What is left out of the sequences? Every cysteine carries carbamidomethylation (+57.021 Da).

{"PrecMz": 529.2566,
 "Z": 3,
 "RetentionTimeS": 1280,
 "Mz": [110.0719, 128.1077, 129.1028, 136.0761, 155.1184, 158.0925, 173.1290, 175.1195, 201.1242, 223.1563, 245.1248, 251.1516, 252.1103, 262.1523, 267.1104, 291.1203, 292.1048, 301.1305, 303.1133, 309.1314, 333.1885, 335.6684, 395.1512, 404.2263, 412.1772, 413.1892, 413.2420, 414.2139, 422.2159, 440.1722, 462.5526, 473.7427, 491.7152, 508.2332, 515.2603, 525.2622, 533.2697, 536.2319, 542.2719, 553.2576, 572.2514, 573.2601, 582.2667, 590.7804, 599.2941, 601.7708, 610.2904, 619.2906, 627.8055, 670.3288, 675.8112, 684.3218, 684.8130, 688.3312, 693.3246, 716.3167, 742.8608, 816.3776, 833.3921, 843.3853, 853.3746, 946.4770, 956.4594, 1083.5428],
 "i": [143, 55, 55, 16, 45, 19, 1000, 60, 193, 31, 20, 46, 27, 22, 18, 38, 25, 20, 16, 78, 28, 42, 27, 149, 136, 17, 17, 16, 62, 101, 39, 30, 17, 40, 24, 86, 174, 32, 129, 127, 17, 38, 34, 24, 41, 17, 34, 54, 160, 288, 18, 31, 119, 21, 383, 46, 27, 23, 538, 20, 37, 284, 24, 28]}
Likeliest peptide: TVMGNHLYHEAASR, 99%
PTMs: none
Elemental formula: C67H104N22O21S
Backbone bonds with an ion: 13 of 13
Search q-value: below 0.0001
Protein match: Uncharacterized protein (FUG_LOCUS578, A0A2H3FQ33)
Organism: Gibberella zeae
Neutral mass: 1584.748 Da
Residues whose order the peaks leave open: none
Fragment assignments: 175.1195 (y1) | 262.1523 (y2) | 333.1885 (y3) | 404.2263 (y4) | 533.2697 (y5) | 670.3288 (y6) | 335.6684 (y6^2) | 833.3921 (y7) | 946.4770 (y8) | 473.7427 (y8^2) | 1083.5428 (y9) | 542.2719 (y9^2) | 599.2941 (y10^2) | 627.8055 (y11^2) | 693.3246 (y12^2) | 462.5526 (y12^3) | 742.8608 (y13^2) | 201.1242 (b2) | 158.0925 (y1-17) | 245.1248 (y2-17) | 515.2603 (y5-18) | 590.7804 (y10-17^2) | 619.2906 (y11-17^2) | 684.3218 (y12-18^2) | 684.8130 (y12-17^2) | 173.1290 (a2) | 223.1563 (internal HL-28) | 251.1516 (internal HL) | 252.1103 (internal NH) | 267.1104 (internal HE) | 301.1305 (internal YH) | 303.1133 (internal MGN) | 309.1314 (internal GNH) | 414.2139 (internal HLY) | 422.2159 (internal GNHL) | 440.1722 (internal MGNH) | 110.0719 (imm(H)) | 136.0761 (imm(Y))

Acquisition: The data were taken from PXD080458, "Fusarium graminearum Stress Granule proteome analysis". Sample species: Fusarium graminearum. The sample: extract: stress granule-enriched fraction. The protein sample was treated with trypsin for digestion. Acquisition instrument: Q Exactive.